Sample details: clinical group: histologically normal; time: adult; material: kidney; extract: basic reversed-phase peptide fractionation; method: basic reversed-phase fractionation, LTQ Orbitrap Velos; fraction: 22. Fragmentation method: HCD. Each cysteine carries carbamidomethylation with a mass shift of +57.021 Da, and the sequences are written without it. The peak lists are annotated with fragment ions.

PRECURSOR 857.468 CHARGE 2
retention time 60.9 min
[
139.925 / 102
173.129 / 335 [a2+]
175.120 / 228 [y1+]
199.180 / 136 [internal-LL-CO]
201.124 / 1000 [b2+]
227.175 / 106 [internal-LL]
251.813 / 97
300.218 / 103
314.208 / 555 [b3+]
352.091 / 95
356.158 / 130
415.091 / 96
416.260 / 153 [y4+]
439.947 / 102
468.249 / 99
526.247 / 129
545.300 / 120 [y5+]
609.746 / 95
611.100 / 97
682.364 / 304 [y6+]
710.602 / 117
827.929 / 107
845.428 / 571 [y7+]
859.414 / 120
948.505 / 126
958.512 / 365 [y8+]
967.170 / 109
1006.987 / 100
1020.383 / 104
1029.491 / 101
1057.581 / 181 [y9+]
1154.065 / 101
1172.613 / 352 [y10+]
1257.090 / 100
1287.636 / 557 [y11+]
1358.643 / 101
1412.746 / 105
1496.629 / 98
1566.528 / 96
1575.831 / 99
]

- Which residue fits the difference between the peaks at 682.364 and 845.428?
  The gap comes to 163.064. The residue that fits is tyrosine (Y), residue mass 163.063.

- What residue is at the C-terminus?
  Arginine (R).

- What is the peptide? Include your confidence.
  SLLIDDVIYHEAAVR (99%)

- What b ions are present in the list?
  b2 and b3.